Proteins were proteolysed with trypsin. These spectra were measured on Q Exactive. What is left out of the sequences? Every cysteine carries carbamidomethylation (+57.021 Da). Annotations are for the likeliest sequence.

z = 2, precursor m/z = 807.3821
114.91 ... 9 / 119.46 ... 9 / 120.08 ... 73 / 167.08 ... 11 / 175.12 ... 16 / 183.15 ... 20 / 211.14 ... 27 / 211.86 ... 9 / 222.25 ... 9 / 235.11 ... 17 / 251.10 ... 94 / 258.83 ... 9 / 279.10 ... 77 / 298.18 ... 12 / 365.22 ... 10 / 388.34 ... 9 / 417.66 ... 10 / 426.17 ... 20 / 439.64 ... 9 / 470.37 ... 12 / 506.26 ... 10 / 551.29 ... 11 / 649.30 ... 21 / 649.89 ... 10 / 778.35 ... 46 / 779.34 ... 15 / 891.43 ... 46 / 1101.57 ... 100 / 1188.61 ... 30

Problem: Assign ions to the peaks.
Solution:
y1 175.12
y5 649.30
y6 778.35
y7 891.43
y9 1101.57
y9 2+ 551.29
y10 1188.61
b2 279.10
b3 426.17
a2 251.10
int(PL-CO) 183.15
int(PL) 211.14
int(FS) 235.11
int(SPL) 298.18
immonium F 120.08

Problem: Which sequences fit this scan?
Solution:
1. DYFSPLIETQMNR (confidence 99%)

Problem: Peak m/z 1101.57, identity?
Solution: m/z 1101.57 is identified as y9, representing the last 9 residues (PLIETQMNR), charge 1+.